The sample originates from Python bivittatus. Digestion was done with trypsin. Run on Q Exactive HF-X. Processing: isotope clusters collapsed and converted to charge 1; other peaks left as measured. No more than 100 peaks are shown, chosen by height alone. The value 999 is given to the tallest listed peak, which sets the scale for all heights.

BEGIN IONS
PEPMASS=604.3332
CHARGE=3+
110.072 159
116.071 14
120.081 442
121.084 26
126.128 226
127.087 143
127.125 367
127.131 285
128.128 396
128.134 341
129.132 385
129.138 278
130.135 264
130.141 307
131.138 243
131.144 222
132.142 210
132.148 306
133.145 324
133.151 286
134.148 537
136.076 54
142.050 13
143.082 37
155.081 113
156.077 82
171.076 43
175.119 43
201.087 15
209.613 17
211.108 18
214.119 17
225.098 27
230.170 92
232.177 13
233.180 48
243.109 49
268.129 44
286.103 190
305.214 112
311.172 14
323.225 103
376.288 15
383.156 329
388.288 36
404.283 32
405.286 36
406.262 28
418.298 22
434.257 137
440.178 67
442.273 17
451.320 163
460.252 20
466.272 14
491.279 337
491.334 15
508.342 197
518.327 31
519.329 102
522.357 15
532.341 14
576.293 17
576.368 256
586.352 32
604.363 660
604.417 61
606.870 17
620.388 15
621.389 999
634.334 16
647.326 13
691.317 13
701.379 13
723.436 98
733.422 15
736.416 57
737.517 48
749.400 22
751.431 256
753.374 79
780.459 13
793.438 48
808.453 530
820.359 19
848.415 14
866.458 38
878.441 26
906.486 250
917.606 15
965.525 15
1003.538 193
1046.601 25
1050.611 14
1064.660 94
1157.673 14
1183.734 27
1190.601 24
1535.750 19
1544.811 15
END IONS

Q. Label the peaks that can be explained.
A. 120.081 = immonium F; 121.084 = immonium F isotope; 126.128 = reporter; 127.087 = internal GP-CO; 127.125 = reporter; 127.131 = reporter; 128.128 = reporter; 128.134 = reporter; 129.132 = reporter; 129.138 = reporter; 130.135 = reporter; 130.141 = reporter; 131.138 = reporter; 131.144 = reporter; 132.142 = reporter; 132.148 = reporter; 133.145 = reporter; 133.151 = reporter; 134.148 = reporter; 143.082 = internal P[+15.9949]G-CO; 155.081 = internal GP; 171.076 = internal P[+15.9949]G; 211.108 = internal PP[+15.9949]; 268.129 = internal GPP[+15.9949]; 286.103 = internal P[+15.9949]GD; 305.214 = tag ion; 383.156 = internal PP[+15.9949]GD; 406.262 = a1; 434.257 = b1; 451.320 = y1; 491.279 = b2; 508.342 = y2; 576.368 = a3; 586.352 = b3-H2O; 621.389 = y3; 723.436 = a4; 733.422 = b4-H2O; 736.416 = y4; 751.431 = b4; 780.459 = a5; 793.438 = y5; 808.453 = b5; 906.486 = y6; 1003.538 = y7; 1190.601 = b9

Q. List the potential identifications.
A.
* [+304.2071]-EGLFGPP[+15.9949]GDP[+15.9949]GK[+304.2071] 90%